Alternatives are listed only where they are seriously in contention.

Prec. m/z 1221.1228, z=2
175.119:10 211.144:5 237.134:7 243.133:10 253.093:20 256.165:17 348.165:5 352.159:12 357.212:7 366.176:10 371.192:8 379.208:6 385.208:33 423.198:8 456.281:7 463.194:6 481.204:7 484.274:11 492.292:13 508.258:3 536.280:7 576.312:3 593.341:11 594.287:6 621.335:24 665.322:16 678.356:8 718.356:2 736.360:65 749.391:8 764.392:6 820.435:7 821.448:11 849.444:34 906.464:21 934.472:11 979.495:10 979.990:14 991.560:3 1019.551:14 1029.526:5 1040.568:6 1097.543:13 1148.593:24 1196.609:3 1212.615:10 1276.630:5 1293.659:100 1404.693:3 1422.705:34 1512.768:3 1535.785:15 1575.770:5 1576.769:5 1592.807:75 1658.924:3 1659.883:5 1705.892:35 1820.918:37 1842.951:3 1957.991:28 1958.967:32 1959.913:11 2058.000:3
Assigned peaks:
- y1, 175.12
- int. VH, 237.13
- int. IE, 243.13
- int. HD, 253.09
- b3, 256.17
- int. EVH-H2O, 348.17
- int. VHD, 352.16
- a4, 357.21
- int. EVH, 366.18
- int. AGEL, 371.19
- y3, 379.21
- b4, 385.21
- int. HDIG, 423.20
- a5, 456.28
- int. EVHD, 481.20
- b5, 484.27
- y4, 492.29
- a6, 593.34
- b6, 621.34
- y6, 678.36
- b7-H2O, 718.36
- b7, 736.36
- y7, 749.39
- y8, 820.44
- a8, 821.45
- b8, 849.44
- b9, 906.46
- y9, 934.47
- y18^2, 979.50
- y18^2 M+1, 979.99
- a10, 991.56
- b10, 1019.55
- y10, 1097.54
- b11, 1148.59
- y11, 1196.61
- precursor-NH3^2, 1212.62
- y12-NH3, 1276.63
- y12, 1293.66
- y13-H2O, 1404.69
- y13, 1422.71
- y14, 1535.79
- y15-NH3, 1575.77
- y15-NH3 M+1, 1576.77
- y15, 1592.81
- y16, 1705.89
- b18, 1820.92
- y18, 1957.99
Assignment: AAIEVHDIGLEPVYNAAGELGFR
Match confidence: 99%
Calculated monoisotopic mass: 2440.2387 Da; Precursor error: -3.1 ppm; Explained intensity: 87%; Cleavages seen: 19 of 22; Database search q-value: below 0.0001; Neutral mass: 2440.231 Da; Order not shown by the fragments: A1-I3, G21-F22

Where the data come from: Cleavage enzyme: trypsin. MS instrument: Q Exactive.